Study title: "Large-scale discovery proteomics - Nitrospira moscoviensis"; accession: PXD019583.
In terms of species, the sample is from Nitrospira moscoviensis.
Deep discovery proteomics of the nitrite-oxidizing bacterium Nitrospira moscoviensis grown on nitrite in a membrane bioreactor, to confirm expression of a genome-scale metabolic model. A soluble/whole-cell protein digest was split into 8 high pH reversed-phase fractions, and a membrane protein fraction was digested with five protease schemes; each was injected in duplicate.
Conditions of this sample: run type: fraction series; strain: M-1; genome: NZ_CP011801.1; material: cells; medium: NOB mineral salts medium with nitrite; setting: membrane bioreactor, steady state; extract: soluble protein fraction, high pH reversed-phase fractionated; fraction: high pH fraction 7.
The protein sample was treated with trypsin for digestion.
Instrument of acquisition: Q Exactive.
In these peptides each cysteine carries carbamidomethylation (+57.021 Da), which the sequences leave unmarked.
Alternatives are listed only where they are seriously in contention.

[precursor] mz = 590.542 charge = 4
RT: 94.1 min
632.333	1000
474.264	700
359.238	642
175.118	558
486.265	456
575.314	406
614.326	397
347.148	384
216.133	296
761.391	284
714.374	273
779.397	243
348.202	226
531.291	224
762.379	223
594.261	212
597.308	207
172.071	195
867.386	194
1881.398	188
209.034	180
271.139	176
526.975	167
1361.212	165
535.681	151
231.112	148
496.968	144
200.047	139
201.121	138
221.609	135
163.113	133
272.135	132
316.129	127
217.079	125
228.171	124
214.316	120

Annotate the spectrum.
175.118 (y1 +R) | 359.238 (y3 +AL) | 474.264 (y4 +D) | 575.314 (y5 +T) | 632.333 (y6 +G) | 779.397 (y7 +F) | 216.133 (b2 +SK) | 486.265 (b5 +GNV) | 714.374 (b7 +ID) | 531.291 (b10^2 +PLH) | 614.326 (y6-H2O) | 761.391 (y7-H2O) | 762.379 (y7-NH3) | 172.071 (internal GN) | 217.079 (internal TD) | 271.139 (internal GNV) | 348.202 (internal PLH)

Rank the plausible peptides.
SKGNVIDPLHMMEQFGTDALR, probability 99%

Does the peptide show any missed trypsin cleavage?
1, after K2.

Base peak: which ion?
Identity of m/z 632.333: y6 - the last 6 residues (GTDALR), charge 1+.

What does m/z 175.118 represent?
The ion y1 gives the peak at m/z 175.118; it corresponds to the last residue (R), charge 1+.

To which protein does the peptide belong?
Valine--tRNA ligase (valS, A0A0K2GDE5), residues 560 to 580.